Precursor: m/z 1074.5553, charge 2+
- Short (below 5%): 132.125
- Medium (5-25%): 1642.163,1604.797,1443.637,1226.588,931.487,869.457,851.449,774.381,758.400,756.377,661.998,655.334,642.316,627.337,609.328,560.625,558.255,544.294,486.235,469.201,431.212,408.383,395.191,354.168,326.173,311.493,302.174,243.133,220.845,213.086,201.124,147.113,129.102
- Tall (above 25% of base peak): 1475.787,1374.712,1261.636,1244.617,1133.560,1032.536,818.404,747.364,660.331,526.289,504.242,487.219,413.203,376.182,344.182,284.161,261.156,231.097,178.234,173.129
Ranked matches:
  SLTELETLQTTIASGVQN(+0.98)NK (confidence 0.90)
  SLTELETLQTTIASGVQNN(+0.98)K (confidence 0.05)
Too few site-determining ions to place the modification firmly.
Share of listed intensity explained: 86%
Bond coverage: 17 of 19
Ion assignments for the first candidate:
147.11  y1
261.16  y2
376.18  y3
504.24  y4
660.33  y6
747.36  y7
818.40  y8
931.49  y9
1032.54  y10
1133.56  y11
1261.64  y12
1374.71  y13
1475.79  y14
1604.80  y15
201.12  b2
302.17  b3
431.21  b4
544.29  b5
774.38  b7
129.10  y1-H2O
487.22  y4-NH3
1244.62  y12-NH3
284.16  b3-H2O
413.20  b4-H2O
526.29  b5-H2O
655.33  b6-H2O
756.38  b7-H2O
869.46  b8-H2O
173.13  a2
213.09  internal TE-H2O
231.10  internal TE
243.13  internal EL
326.17  internal LTE-H2O
344.18  internal LTE

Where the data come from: The study covers Spodoptera frugiperda and Trichoplusia ni. Sample conditions: strain: High Five; material: cells; extract: tryptic peptides, high pH reversed-phase prefractionated; method: MaxQuant Andromeda peak list, HCD FTMS. The digest was prepared with trypsin. These are deconvoluted peaks, so an ion of higher charge, the precursor included, can appear at its 1+ m/z.